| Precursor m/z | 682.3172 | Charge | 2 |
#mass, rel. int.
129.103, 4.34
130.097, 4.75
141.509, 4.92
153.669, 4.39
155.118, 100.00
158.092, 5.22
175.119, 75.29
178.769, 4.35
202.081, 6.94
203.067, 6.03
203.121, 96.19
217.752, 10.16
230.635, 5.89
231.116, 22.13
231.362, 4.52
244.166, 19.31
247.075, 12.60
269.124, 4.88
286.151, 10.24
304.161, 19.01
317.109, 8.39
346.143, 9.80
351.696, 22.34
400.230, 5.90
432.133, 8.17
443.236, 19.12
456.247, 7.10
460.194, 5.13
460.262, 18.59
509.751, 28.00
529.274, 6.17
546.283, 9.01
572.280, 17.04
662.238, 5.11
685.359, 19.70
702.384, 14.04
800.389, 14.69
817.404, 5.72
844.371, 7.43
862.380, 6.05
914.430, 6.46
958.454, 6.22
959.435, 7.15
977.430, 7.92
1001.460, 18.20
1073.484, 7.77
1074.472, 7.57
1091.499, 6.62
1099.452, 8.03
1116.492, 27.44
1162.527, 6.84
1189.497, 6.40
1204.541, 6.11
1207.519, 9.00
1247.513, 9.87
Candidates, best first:
1) VMDSNDLERER (99%)
Calculated mass: 1362.6198 Da
Precursor mass error: +0.1 ppm
Backbone bonds with an ion: 7 of 10
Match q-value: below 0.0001
Protein match: Large ribosomal subunit assembly factor BipA (typA, B4EZC1)
Species: Proteus mirabilis
Precursor neutral mass: 1362.620 Da
Residues the ladder does not order: V1-M2, S4-N5, L7-E8
What each peak is:
203.121 → a2
175.119 → y1
509.751 → y8(2+)
1116.492 → y9-NH3
351.696 → y5(2+)
231.116 → b2
685.359 → y5-NH3
443.236 → y3-NH3
304.161 → y2
460.262 → y3
1001.460 → y8-NH3
572.280 → y4-NH3
800.389 → y6-NH3
702.384 → y5
247.075 → int MD
286.151 → y2-H2O
1247.513 → y10-NH3
346.143 → b3
317.109 → int DSN
432.133 → int DSND
202.081 → int SN
914.430 → y7-NH3
1189.497 → b10
203.067 → int DS
817.404 → y6
158.092 → y1-NH3
662.238 → b6

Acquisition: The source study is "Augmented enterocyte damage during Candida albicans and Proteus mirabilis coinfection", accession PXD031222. The study's record names Candida albicans and Proteus mirabilis HI4320. Sample conditions: strain: HI4320; medium: KBM cell culture medium; treatment: none (unconditioned medium); time: 5 h. The peptides come from proteins digested with trypsin. Acquired on Q Exactive HF.